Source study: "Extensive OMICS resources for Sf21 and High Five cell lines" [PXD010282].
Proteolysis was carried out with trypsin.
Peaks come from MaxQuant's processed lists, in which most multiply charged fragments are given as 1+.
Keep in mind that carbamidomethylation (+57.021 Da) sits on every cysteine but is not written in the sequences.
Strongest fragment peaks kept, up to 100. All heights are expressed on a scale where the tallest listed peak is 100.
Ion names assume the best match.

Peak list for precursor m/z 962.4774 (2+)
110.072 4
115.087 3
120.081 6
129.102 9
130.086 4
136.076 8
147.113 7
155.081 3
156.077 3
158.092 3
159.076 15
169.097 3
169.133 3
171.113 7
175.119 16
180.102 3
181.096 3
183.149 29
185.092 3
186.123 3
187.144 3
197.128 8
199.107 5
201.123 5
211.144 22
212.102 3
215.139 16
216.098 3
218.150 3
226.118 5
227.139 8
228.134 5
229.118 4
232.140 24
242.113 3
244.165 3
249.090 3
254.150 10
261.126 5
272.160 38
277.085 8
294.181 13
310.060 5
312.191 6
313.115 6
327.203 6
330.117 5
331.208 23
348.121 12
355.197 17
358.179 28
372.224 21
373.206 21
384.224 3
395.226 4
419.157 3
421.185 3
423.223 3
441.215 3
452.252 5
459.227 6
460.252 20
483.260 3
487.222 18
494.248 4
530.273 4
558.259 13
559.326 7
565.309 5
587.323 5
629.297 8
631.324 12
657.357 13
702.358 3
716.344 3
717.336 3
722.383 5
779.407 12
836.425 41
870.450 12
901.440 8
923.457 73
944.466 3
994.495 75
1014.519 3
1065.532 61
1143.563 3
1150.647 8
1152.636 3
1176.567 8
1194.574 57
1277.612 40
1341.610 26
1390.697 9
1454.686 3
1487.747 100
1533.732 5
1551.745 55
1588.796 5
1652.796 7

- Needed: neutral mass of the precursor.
  The neutral mass is 1922.940 Da, from (m/z − 1.00728) × 2.

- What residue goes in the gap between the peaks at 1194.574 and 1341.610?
  The gap is 147.036, which matches methionine (M) with oxidation, residue mass 147.035.

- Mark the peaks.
  175.119 y1 +R; 232.140 y2 +G; 331.208 y3 +V; 460.252 y4 +E; 722.383 y6 +YV; 779.407 y7 +G; 836.425 y8 +G; 923.457 y9 +S; 994.495 y10 +A; 1065.532 y11 +A; 1194.574 y12 +E; 1341.610 y13 +M[Oxidation]; 1454.686 y14 +L; 1551.745 y15 +P; 1652.796 y16 +T; 159.076 b2 +TG; 272.160 b3 +L; 373.206 b4 +T; 158.092 y1-NH3; 1176.567 y12-H2O; 1277.612 y13-CH4SO; 1390.697 y14-CH4SO; 1487.747 y15-CH4SO; 1533.732 y15-H2O; 1588.796 y16-CH4SO; 254.150 b3-H2O; 355.197 b4-H2O; 452.252 b5-H2O; 244.165 a3; 171.113 int(GL); 181.096 int(TP-H2O); 183.149 int(PL-CO); 187.144 int(LT-CO); 197.128 int(LT-H2O); 199.107 int(TP); 201.123 int(VE-CO); 211.144 int(PL); 215.139 int(LT); 216.098 int(ASG); 229.118 int(VE); 249.090 int(M[Oxidation]E-CO); 261.126 int(LM[Oxidation]); 277.085 int(M[Oxidation]E); 294.181 int(LTP-H2O); 312.191 int(LTP); 348.121 int(M[Oxidation]EA); 358.179 int(PLM[Oxidation]); 419.157 int(M[Oxidation]EAA); 459.227 int(TPLM[Oxidation]); 487.222 int(PLM[Oxidation]E); 558.259 int(PLM[Oxidation]EA); 629.297 int(PLM[Oxidation]EAA); 136.076 imm. Y

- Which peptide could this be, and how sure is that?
  TGLTPLM[Oxidation]EAASGGYVEVGR
Match confidence: secure, 99%